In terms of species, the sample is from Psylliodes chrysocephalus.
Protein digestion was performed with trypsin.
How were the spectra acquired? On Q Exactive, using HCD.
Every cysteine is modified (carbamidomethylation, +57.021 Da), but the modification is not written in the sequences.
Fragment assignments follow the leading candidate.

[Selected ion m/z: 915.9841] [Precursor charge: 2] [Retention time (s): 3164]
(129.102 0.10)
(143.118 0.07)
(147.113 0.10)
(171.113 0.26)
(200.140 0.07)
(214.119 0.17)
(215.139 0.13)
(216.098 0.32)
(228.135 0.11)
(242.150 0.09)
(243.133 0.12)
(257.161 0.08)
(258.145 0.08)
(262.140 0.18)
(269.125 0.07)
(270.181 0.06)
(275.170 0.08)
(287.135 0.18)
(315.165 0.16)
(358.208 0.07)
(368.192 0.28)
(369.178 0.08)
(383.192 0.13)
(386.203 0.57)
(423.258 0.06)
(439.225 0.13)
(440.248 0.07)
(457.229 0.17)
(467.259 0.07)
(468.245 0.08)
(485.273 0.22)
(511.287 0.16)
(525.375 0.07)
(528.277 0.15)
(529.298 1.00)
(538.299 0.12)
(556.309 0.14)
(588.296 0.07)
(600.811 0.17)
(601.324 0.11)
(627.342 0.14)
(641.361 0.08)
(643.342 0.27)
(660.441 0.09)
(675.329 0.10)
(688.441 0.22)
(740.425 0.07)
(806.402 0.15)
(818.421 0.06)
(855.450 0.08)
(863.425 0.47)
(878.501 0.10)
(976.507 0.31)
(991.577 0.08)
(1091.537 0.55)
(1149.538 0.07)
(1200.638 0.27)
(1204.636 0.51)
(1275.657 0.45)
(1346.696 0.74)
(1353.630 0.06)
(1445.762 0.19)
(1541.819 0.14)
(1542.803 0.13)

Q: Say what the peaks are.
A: 147.113 is y1 +K; 262.140 is y2 +D; 529.298 is y5 +PGI; 643.342 is y6 +N; 806.402 is y7 +Y; 863.425 is y8 +G; 976.507 is y9 +I; 1091.537 is y10 +D; 1275.657 is y12 +AL; 1346.696 is y13 +A; 1445.762 is y14 +V; 171.113 is b2 +VA; 258.145 is b3 +S; 386.203 is b4 +Q; 485.273 is b5 +V; 556.309 is b6 +A; 627.342 is b7 +A; 740.425 is b8 +L; 855.450 is b9 +D; 129.102 is y1-H2O; 511.287 is y5-H2O; 368.192 is b4-H2O; 369.178 is b4-NH3; 467.259 is b5-H2O; 468.245 is b5-NH3; 538.299 is b6-H2O; 143.118 is a2; 358.208 is a4; 200.140 is int QV-CO; 216.098 is int SQ; 228.135 is int QV; 242.150 is int VAA; 269.125 is int NPG; 287.135 is int ASQ; 315.165 is int SQV; 383.192 is int PGID

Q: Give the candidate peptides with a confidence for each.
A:
* VASQVAALDIGYNPGIDK, 0.99

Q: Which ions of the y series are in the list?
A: y1, y2, y5, y6, y7, y8, y9, y10, y12, y13 and y14.

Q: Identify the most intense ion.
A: At m/z 529.298 the ion is y5, which denotes the last 5 residues (PGIDK), charge 1+.

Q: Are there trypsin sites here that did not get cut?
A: There are none.